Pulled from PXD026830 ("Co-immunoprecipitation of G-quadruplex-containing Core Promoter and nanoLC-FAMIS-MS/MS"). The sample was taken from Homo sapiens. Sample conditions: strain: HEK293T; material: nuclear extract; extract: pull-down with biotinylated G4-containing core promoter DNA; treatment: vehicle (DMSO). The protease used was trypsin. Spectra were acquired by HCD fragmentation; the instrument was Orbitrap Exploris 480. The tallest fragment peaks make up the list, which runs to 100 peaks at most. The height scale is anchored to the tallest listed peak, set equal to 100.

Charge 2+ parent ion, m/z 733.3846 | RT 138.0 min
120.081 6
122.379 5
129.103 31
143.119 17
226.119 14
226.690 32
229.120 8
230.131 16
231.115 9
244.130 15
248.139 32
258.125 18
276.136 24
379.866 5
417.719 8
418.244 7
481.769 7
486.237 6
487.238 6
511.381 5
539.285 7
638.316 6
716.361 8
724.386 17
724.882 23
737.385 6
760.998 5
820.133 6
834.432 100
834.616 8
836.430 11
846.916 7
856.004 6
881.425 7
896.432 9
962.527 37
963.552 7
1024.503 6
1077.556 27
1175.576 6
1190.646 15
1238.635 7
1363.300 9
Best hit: QFIDKPVC(cam)FVGR
Chance of being right: 0.99
Alternative assignments: none in contention
Calculated mass: 1464.7548 Da
Matched intensity: 59%
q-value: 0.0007
Protein: Replication protein A 14 kDa subunit (RPA3, P35244)
Protein positions: 19-30
Organism: Homo sapiens
Neutral mass: 1464.755 Da
Ion assignments:
  120.081 immonium F
  229.120 internal ID
  244.130 internal DK
  248.139 a2+
  258.125 b2-H2O+
  276.136 b2+
  417.719 y7++
  481.769 y8++
  486.237 b4-H2O+
  539.285 y9++
  638.316 y5+
  724.386 precursor-H2O++
  724.882 precursor-NH3++
  737.385 y6+
  834.432 y7+
  962.527 y8+
  1077.556 y9+
  1190.646 y10+